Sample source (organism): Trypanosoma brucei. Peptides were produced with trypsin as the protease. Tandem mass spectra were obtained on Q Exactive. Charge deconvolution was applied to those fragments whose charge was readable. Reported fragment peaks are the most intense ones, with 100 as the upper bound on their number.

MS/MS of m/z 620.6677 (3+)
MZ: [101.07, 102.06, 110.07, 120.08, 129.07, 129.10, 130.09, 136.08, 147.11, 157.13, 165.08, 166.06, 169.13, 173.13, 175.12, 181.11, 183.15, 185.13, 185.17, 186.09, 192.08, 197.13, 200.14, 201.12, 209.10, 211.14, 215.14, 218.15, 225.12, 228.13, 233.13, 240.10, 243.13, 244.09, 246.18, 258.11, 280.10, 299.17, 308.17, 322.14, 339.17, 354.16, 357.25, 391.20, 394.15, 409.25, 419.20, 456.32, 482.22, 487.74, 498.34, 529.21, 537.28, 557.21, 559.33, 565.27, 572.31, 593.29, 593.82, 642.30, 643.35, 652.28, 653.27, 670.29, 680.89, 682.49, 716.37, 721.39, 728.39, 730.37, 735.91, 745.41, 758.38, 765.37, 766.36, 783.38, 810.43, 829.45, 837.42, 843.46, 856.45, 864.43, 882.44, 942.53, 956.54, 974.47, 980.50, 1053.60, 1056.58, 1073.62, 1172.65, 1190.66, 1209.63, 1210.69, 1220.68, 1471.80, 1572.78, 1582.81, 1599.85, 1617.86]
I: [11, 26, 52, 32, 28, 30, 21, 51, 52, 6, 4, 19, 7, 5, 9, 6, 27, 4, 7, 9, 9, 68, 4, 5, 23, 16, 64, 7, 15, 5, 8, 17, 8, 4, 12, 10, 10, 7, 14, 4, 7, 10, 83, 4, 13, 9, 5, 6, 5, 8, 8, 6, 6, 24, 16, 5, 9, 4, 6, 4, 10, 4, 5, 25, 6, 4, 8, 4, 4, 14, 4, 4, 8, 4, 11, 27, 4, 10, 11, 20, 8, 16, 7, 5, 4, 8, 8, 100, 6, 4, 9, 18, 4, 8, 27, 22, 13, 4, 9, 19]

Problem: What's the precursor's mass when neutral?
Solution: The neutral mass is 1858.981 Da, from (m/z − 1.00728) × 3.

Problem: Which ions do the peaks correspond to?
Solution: 101.07 immonium Q; 102.06 a1; 110.07 immonium H; 129.10 y1-H2O; 130.09 y1-NH3; 136.08 immonium Y; 147.11 y1; 215.14 a2; 225.12 b2-H2O; 243.13 b2; 246.18 y2; 299.17 internal QVA; 308.17 internal VAH; 322.14 internal SAY; 354.16 b3-H2O; 409.25 y3; 482.22 b4-H2O; 572.31 y4; 643.35 y5; 680.89 y12++; 730.37 y6; 735.91 y13-H2O++; 843.46 y7; 956.54 y8; 1053.60 y9; 1172.65 y10-H2O; 1190.66 y10; 1471.80 y13-NH3; 1599.85 y14-H2O; 1617.86 y14

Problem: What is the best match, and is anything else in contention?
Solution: EIEQVAHPILSAYYVK
Match probability: 99%
Lower-ranked matches: none found

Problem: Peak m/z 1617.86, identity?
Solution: At m/z 1617.86 the ion is y14, which denotes the last 14 residues (EQVAHPILSAYYVK), charge 1+.

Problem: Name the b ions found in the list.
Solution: b2.

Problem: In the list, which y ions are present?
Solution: y1, y2, y3, y4, y5, y6, y7, y8, y9, y10, y12 and y14.

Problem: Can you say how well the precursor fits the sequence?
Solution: The theoretical m/z is 620.6682, which gives an error of -0.9 ppm.